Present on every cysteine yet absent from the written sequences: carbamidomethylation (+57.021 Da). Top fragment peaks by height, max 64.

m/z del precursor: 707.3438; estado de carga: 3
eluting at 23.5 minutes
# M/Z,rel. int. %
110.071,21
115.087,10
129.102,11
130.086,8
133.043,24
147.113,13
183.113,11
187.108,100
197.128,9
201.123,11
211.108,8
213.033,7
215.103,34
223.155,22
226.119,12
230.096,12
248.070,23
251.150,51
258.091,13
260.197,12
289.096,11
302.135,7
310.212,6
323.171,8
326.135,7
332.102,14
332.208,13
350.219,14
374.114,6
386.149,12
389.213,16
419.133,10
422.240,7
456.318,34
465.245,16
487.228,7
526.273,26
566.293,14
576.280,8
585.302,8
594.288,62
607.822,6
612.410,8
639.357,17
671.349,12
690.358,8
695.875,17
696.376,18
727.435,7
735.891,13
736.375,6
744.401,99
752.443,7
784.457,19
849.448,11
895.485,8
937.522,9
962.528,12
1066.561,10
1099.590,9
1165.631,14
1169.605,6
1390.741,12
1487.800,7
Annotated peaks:
mz,ion
110.071,imm(H)
129.102,y1-H2O
130.086,y1-NH3
133.043,imm(C(cam))
147.113,y1
187.108,a2
215.103,b2
223.155,int IH-CO
226.119,int PQ
248.070,int SC
251.150,int IH
302.135,b3
323.171,int PPQ
332.102,int CGN
389.213,y3
419.133,int SCGN
422.240,int PPQV
526.273,y4
639.357,y5
695.875,y12++
696.376,y12++ isotope
735.891,y13-NH3++
744.401,y13++
752.443,y6
937.522,y8
1066.561,y9
1165.631,y10
1390.741,y12
1487.800,y13
Candidate: DVSCGNPPQVENAIIHNQK (confidence 0.99)
Modified residues: only the fixed ones | Calculated monoisotopic mass: 2119.0117 Da | Error: -1.0 ppm | Matched intensity: 60% | Bonds covered: 12 of 18

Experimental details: Proteolytic enzyme: trypsin. Measured on Q Exactive.